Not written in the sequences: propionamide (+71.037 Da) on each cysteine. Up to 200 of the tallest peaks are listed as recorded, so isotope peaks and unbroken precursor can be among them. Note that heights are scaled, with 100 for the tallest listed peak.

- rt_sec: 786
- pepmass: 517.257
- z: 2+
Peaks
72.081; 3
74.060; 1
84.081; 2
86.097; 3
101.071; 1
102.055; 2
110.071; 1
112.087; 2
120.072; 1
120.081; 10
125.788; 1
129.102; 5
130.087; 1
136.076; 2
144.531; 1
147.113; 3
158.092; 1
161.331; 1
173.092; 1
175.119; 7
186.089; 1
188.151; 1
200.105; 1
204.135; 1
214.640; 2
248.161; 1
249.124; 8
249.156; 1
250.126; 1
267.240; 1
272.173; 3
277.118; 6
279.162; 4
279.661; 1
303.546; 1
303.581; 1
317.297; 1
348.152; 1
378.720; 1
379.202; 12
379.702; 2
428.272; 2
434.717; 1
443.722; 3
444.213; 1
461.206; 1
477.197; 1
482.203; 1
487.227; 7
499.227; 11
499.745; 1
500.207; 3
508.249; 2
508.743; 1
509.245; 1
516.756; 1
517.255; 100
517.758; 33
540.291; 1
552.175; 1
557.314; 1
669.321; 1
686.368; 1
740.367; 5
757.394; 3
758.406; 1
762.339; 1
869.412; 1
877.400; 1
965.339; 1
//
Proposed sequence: FEAEERPR (confidence 99%)
Formula: C44H68N14O15
Theoretical neutral mass: 1032.4989 Da
Intensity explained: 76%
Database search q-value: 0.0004
Organism: Bos taurus
Order not fixed by the main ion series: none
Peak labels: 517.255 (precursor(2+)); 517.758 (precursor(2+) isotope); 379.202 (y6(2+)); 120.081 (immonium F); 249.124 (a2); 175.119 (y1); 277.118 (b2); 740.367 (y6-NH3); 279.162 (y4(2+)); 443.722 (y7(2+)); 272.173 (y2); 757.394 (y6); 508.249 (precursor-H2O(2+)); 428.272 (y3); 102.055 (immonium E); 379.702 (y6(2+) isotope); 112.087 (immonium R-NH3); 279.661 (y4(2+) isotope); 348.152 (b3); 762.339 (b6); 540.291 (y4-NH3); 509.245 (precursor-NH3(2+) isotope); 869.412 (y7-NH3); 557.314 (y4); 669.321 (y5-NH3); 434.717 (y7-H2O(2+)); 477.197 (b4); 508.743 (precursor-NH3(2+)); 250.126 (a2 isotope); 158.092 (y1-NH3)

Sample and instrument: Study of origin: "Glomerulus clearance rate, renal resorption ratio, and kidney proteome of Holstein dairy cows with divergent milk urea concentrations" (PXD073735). The sample derives from Bos taurus. Sample conditions: strain: German Holstein; material: kidney cortex and medulla; medium: total mixed ration, 15% crude protein. The proteins had been digested by trypsin. Instrument for these spectra: Q Exactive HF.